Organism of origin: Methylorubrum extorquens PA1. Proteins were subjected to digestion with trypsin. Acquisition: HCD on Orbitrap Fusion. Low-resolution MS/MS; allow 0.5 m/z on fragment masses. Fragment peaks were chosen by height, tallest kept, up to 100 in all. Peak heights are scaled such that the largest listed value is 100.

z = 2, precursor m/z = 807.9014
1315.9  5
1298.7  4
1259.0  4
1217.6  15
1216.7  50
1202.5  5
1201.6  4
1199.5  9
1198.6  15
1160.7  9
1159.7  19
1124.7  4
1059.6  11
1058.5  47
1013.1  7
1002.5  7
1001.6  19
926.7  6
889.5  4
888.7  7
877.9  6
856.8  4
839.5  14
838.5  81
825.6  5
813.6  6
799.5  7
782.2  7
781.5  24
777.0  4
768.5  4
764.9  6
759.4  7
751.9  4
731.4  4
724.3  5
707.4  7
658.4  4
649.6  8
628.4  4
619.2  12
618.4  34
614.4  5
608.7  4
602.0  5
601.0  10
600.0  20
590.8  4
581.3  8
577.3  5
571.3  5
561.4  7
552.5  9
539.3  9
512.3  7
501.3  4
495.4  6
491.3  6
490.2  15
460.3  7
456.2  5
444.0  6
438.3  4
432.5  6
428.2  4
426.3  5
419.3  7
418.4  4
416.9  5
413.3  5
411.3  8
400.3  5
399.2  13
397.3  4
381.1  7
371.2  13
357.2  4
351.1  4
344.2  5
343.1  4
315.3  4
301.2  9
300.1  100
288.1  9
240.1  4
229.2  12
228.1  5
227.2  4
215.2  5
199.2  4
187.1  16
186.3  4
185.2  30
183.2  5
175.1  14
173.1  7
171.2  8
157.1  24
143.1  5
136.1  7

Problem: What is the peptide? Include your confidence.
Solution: ALDVGTGYGYGAAMLR, probability 99%

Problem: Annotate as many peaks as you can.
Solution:
ion	m/z
imm(Y)	136.1
a2 or y1-H2O	157.1
y1	175.1
b2	185.2
y2	288.1
b3	300.1
a4	371.2
b4-H2O	381.1
b4	399.2
b4 isotope	400.3
y3	419.3
a5	428.2
b5-H2O	438.3
b5	456.2
y4	490.2
y4 isotope	491.3
b6-H2O	539.3
y5	561.4
y12-H2O 2+	600.0
b7	614.4
y6	618.4
y6 isotope	619.2
y13-H2O 2+	649.6
b8-H2O	759.4
y7	781.5
y8	838.5
y8 isotope	839.5
y9	1001.6
y9 isotope	1002.5
y10	1058.5
y10 isotope	1059.6
y11	1159.7
y11 isotope	1160.7
y12-H2O	1198.6
y12-H2O isotope	1199.5
y12	1216.7
y12 isotope	1217.6
y13-NH3	1298.7

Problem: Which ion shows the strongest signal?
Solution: m/z 300.1, ion b3, the first 3 residues (ALD), charge 1+.

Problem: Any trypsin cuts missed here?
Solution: No, none.

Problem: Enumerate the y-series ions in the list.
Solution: y1, y2, y3, y4, y5, y6, y7, y8, y9, y10, y11 and y12.

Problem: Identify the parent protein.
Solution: Protein-L-isoaspartate O-methyltransferase (KEC54_26855, A0AAX3WEX1), residues 86 to 101; it is shared, with other genes numbering 2.